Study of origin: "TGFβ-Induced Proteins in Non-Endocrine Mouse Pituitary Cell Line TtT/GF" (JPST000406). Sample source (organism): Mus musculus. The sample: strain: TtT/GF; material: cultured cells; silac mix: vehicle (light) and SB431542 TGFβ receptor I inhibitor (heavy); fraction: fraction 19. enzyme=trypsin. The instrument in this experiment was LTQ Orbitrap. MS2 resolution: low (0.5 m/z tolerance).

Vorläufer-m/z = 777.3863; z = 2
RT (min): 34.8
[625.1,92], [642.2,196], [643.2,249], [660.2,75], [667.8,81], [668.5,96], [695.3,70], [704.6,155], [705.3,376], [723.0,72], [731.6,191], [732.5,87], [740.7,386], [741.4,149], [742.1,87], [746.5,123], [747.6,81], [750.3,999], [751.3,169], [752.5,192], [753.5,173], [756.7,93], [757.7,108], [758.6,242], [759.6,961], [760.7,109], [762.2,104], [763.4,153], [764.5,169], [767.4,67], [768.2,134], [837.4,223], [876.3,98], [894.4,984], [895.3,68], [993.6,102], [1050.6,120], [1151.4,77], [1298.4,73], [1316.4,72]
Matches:
1. NSSNTGVGSPSNTIGR[+6.0201] - 90%
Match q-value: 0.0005
Protein: CLIP-associating protein 1 (Clasp1, Q80TV8)
Location: 1080-1095
Species: Mus musculus
Measured neutral mass: 1552.758 Da
Identified fragments:
- 750.3: y7
- 837.4: y8
- 894.4: y9
- 993.6: y10
- 1050.6: y11
- 1151.4: y12
- 660.2: b7
- 1316.4: b14
- 642.2: b7-H2O
- 643.2: b7-NH3
- 1298.4: b14-H2O
- 768.2: precursor-H2O++
- 751.3: y7 isotope
- 895.3: y9 isotope